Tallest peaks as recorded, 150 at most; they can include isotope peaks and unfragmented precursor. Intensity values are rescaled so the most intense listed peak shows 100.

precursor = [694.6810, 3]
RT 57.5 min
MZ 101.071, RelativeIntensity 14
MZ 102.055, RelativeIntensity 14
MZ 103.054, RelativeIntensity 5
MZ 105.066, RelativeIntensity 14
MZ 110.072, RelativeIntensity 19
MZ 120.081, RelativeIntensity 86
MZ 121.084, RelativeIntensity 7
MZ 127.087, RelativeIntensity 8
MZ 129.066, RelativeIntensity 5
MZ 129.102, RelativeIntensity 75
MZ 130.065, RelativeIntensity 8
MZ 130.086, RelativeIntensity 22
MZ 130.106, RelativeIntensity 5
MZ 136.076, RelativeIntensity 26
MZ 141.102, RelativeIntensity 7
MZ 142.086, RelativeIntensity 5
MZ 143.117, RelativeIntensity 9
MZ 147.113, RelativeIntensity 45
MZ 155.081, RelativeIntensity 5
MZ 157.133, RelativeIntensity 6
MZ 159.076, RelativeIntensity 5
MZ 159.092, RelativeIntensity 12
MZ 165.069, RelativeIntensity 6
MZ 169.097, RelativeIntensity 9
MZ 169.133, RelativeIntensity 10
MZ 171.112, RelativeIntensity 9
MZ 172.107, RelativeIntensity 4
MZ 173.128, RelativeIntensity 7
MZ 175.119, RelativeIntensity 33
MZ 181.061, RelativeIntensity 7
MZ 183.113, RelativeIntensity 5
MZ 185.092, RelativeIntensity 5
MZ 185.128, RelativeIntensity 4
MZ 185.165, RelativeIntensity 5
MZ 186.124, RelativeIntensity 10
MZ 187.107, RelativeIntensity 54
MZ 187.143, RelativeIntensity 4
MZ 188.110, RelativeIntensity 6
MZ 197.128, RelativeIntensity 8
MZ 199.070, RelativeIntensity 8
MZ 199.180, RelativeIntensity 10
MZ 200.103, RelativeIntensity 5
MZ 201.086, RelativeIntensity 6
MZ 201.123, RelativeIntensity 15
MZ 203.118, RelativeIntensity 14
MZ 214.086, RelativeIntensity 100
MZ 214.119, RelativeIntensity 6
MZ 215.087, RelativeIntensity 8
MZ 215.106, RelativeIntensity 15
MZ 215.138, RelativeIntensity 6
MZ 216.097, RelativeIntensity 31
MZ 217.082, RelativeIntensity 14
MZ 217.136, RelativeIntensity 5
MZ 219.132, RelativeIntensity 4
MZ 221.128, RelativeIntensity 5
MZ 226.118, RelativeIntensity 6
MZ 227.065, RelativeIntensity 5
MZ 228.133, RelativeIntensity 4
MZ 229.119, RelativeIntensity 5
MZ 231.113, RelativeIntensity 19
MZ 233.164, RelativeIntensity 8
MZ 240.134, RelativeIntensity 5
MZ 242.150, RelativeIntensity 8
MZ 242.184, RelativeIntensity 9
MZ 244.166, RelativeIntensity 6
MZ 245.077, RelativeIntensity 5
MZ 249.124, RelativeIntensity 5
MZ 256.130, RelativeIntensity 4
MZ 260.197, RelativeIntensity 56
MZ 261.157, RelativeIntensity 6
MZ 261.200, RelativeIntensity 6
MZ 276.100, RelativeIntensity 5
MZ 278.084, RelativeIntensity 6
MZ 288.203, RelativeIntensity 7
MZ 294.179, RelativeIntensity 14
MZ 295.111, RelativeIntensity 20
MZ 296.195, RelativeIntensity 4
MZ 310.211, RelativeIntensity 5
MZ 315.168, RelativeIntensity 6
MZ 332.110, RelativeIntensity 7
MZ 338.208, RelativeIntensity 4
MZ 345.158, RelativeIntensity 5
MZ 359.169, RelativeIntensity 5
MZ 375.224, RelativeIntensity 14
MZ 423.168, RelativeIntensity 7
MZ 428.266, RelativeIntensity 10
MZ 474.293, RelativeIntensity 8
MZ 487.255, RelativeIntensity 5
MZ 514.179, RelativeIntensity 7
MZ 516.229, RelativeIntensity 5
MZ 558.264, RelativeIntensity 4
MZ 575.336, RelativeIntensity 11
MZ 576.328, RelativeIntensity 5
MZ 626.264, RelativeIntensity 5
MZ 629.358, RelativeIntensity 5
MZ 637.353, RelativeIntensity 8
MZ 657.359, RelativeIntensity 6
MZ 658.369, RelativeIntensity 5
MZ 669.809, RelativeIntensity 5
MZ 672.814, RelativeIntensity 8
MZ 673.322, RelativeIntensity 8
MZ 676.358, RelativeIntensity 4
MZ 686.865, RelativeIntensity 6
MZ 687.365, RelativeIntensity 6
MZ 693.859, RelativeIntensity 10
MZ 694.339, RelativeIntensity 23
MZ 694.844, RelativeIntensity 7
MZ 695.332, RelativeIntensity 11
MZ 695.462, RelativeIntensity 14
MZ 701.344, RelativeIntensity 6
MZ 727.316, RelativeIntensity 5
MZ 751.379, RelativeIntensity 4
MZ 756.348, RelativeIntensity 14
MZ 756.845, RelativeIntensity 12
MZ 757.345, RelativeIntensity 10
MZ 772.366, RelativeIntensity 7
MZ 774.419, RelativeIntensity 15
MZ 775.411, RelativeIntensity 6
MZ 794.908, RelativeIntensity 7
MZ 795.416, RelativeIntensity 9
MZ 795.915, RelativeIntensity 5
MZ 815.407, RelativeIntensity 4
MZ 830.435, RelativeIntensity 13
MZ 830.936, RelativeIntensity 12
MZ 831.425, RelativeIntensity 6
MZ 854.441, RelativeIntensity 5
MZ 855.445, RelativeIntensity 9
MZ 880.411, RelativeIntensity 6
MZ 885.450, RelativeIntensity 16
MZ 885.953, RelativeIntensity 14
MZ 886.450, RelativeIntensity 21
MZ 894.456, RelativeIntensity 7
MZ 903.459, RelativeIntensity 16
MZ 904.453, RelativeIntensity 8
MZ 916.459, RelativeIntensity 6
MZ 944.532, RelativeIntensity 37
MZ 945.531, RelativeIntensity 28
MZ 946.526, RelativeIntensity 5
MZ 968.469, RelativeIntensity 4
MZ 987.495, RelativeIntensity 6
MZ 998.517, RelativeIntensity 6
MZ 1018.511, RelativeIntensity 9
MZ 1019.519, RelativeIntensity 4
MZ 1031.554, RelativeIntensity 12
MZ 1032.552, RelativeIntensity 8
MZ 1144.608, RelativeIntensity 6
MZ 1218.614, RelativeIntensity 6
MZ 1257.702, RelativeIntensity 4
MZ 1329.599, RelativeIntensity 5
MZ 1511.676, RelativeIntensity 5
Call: FM[+15.9949]QASEDLLKEHYVDLK (0.99)
Calculated mass: 2081.0139 Da
Share of listed intensity explained: 37%
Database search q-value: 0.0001
Precursor neutral mass: 2081.021 Da
Stretches of unproven order: F1-M2, S5-E6
Annotation: {"120.081": "imm. F", "129.102": "y1-H2O", "260.197": "y2", "147.113": "y1", "136.076": "imm. Y", "130.086": "y1-NH3", "295.111": "b2", "110.072": "imm. H", "231.113": "b2-CH4SO", "885.450": "y7-H2O", "903.459": "y7", "774.419": "y6", "101.071": "imm. Q", "375.224": "y3", "102.055": "imm. E", "830.435": "y14²⁺", "830.936": "y14²⁺ iso1", "1031.554": "y8", "795.416": "y13²⁺ iso1", "242.184": "y2-H2O", "474.293": "y4", "1032.552": "y8 iso1", "637.353": "y5", "332.110": "int SED", "794.908": "y13²⁺", "121.084": "imm. F iso1", "423.168": "b3", "894.456": "y15²⁺", "687.365": "y11²⁺ iso1", "686.865": "y11²⁺", "261.200": "y2 iso1", "629.358": "y10²⁺", "359.169": "b3-CH4SO", "130.106": "y1-H2O iso1", "795.915": "y13²⁺ iso2", "1257.702": "y10", "558.264": "int KEHY", "968.469": "b16²⁺"}

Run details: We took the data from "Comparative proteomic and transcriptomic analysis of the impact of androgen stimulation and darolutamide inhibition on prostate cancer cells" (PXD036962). Organism of origin: Homo sapiens. The sample: strain: VCaP; material: prostate cancer cell line. Cleavage enzyme: trypsin. Data were collected with HCD fragmentation on Q Exactive Plus.